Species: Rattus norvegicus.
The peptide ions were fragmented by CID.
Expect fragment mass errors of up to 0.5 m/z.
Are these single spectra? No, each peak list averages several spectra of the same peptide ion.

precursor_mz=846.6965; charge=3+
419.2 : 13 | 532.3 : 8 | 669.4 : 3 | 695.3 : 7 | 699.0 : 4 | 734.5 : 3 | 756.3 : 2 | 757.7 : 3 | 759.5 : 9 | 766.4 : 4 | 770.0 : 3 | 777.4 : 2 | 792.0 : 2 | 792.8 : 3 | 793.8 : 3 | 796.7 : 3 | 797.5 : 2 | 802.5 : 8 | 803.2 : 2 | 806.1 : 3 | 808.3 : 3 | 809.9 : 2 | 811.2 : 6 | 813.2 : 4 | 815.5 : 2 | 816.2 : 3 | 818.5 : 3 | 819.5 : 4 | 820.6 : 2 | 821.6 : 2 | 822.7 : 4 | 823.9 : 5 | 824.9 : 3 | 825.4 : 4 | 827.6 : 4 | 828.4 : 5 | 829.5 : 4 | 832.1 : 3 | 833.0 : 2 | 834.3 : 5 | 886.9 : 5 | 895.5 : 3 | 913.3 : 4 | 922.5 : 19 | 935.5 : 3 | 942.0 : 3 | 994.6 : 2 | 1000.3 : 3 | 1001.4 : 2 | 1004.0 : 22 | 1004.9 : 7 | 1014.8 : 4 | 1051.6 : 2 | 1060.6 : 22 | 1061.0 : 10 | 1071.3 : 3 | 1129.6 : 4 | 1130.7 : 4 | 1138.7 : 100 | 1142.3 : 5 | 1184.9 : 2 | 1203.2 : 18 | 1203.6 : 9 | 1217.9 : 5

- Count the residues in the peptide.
  Peptide length = 22 residues.

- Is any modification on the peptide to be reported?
  Yes - cyclisation to pyroglutamate on Q1.

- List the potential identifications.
  Q[-17.0265]KTQEASDEAADQEEEAYLRED [almost certain]

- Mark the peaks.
  1138.7 b20++
1004.0 b18++
1060.6 b19++
922.5 b17++
1203.2 b21++
419.2 y3
759.5 b20+++
532.3 y4
802.5 b21+++
695.3 y5
886.9 b16++
699.0 y11++
766.4 y6
770.0 y13++
935.5 y16++
669.4 b6
734.5 y12++
895.5 y7
756.3 b7